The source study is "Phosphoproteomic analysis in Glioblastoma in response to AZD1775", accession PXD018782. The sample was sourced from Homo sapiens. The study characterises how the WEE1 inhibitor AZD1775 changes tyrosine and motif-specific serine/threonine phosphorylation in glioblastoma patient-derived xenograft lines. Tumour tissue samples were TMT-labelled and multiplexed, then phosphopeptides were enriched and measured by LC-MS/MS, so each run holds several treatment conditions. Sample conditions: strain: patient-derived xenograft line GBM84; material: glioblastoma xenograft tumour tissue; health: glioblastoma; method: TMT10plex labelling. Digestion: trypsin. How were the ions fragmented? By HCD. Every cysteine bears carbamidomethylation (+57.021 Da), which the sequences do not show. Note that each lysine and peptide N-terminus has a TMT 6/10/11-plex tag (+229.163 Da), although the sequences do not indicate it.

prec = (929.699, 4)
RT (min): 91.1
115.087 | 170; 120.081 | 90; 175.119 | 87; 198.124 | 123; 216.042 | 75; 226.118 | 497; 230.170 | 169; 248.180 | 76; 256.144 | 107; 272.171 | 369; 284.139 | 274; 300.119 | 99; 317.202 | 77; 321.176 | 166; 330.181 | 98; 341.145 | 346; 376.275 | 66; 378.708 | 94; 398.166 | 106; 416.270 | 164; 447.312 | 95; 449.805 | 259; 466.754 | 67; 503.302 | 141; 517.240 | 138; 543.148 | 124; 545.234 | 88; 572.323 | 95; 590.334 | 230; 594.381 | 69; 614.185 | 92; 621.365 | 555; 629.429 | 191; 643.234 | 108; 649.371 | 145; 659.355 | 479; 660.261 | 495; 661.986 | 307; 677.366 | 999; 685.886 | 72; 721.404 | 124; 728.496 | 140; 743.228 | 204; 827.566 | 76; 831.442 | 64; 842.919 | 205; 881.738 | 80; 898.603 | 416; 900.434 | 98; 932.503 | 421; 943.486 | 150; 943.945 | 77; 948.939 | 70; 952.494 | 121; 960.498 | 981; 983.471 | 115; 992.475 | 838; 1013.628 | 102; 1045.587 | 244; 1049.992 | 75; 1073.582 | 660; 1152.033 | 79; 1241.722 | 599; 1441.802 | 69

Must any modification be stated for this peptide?
Yes, list phosphorylation on Y18.

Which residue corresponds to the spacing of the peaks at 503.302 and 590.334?
gap=87.032; residue=serine (S); residue mass=87.032

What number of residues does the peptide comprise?
Number of residues: 29.

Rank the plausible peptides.
SVSSSPWLPQDGFDPSDY(+79.97)AEPMDAVVKPR
Confidence in the match: 99%

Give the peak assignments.
120.081 -> Imm-F, 175.119 -> y1, 198.124 -> internal PQ-CO, 216.042 -> Imm-Y(ph), 226.118 -> internal PQ, 230.170 -> tag ion, 256.144 -> internal PW-CO, 272.171 -> y2, 284.139 -> internal PW, 300.119 -> internal DPS, 317.202 -> b1, 341.145 -> internal PQD, 398.166 -> internal PQDG, 416.270 -> b2, 449.805 -> y6 2+, 503.302 -> b3, 543.148 -> internal PSDY(+79.97), 545.234 -> internal PQDGF, 572.323 -> b4-H2O, 590.334 -> b4, 614.185 -> internal PSDY(+79.97)A, 621.365 -> y9 2+, 629.429 -> y3, 649.371 -> a5, 659.355 -> b5-H2O, 660.261 -> internal PQDGFD, 661.986 -> y15 3+, 677.366 -> b5, 685.886 -> y10 2+, 721.404 -> y11 2+, 728.496 -> y4, 743.228 -> internal PSDY(+79.97)AE, 827.566 -> y5, 842.919 -> y12 2+, 881.738 -> y21 3+, 898.603 -> y6, 900.434 -> y13 2+, 932.503 -> a7, 943.945 -> y14 2+, 960.498 -> b7, 983.471 -> y15-H2O 2+, 992.475 -> y15 2+, 1013.628 -> y7, 1045.587 -> a8, 1049.992 -> y16 2+, 1073.582 -> b8, 1152.033 -> y18 2+, 1241.722 -> y9, 1441.802 -> y11

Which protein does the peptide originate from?
Rho GTPase-activating protein 35 (ARHGAP35, Q9NRY4), residues 1070 to 1098.

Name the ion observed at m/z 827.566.
That peak, m/z 827.566, is y5: the last 5 residues (VVKPR), charge 1+.

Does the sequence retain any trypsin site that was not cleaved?
Zero missed sites.

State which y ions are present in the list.
y1, y2, y3, y4, y5, y6, y7, y9, y10, y11, y12, y13, y14, y15, y16, y18 and y21.